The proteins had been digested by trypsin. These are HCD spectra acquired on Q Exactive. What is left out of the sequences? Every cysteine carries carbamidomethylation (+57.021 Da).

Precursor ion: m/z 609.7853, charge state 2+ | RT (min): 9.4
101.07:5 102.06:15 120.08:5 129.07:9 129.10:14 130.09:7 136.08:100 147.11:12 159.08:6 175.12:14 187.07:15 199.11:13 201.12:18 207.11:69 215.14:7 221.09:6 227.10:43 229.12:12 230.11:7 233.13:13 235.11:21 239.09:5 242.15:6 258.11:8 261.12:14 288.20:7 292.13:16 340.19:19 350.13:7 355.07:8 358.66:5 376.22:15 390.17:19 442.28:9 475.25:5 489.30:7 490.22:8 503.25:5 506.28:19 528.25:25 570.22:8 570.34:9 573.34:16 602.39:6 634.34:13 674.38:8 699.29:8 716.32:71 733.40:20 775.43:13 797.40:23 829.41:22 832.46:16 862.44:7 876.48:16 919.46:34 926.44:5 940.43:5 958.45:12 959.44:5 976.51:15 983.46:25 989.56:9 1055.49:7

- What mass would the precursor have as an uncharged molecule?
  Evaluating 2 × (m/z − 1.00728) gives 1217.556 Da.

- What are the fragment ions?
  102.06 is immonium E, 129.10 is y1-18, 130.09 is y1-17, 136.08 is immonium Y, 147.11 is y1, 233.13 is a2, 261.12 is b2, 340.19 is int PEL, 358.66 is y6^2, 390.17 is b3, 475.25 is a4, 490.22 is y4, 503.25 is b4, 528.25 is y9^2, 570.22 is int PENND, 699.29 is y6-17, 716.32 is y6, 829.41 is y7, 940.43 is y8-18, 958.45 is y8, 1055.49 is y9

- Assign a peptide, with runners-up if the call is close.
  YPELPENNDK
Assignment confidence: 99%
Lower-ranked matches: none found